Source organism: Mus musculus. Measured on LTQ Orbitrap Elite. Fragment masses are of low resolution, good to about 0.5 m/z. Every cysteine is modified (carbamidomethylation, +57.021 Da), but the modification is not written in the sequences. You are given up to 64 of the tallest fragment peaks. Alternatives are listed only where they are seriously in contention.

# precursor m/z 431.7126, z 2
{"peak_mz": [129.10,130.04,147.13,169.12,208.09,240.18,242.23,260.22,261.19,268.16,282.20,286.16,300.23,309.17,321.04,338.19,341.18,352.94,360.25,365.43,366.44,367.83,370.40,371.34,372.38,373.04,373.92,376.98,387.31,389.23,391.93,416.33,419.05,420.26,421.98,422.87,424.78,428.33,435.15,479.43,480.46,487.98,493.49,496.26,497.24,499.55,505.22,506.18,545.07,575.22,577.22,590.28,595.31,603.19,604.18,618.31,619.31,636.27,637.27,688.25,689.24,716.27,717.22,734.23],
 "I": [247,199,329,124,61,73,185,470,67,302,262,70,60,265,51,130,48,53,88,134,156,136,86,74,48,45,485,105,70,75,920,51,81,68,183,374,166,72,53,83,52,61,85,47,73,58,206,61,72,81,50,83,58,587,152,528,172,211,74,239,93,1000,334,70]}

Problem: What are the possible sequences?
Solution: QGVT(+79.97)HIK
Estimated probability: 95%

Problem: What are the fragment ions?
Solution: 716.27 = b_6 | 603.19 = b_5 | 618.31 = b_6-H3PO4 | 260.22 = y_2 | 422.87 = precursor-H2O^2 | 717.22 = b_6 13C | 147.13 = y_1 | 268.16 = b_3-NH3 | 129.10 = y_1-H2O | 636.27 = y_6-H3PO4 | 505.22 = b_5-H3PO4 | 242.23 = y_2-H2O | 619.31 = b_6-H3PO4 13C | 604.18 = b_5 13C | 367.83 = y_6^2 | 169.12 = b_2-NH3 | 637.27 = y_6-H3PO4 13C | 734.23 = y_6 | 506.18 = b_5-H3PO4 13C

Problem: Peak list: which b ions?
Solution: b5 and b6.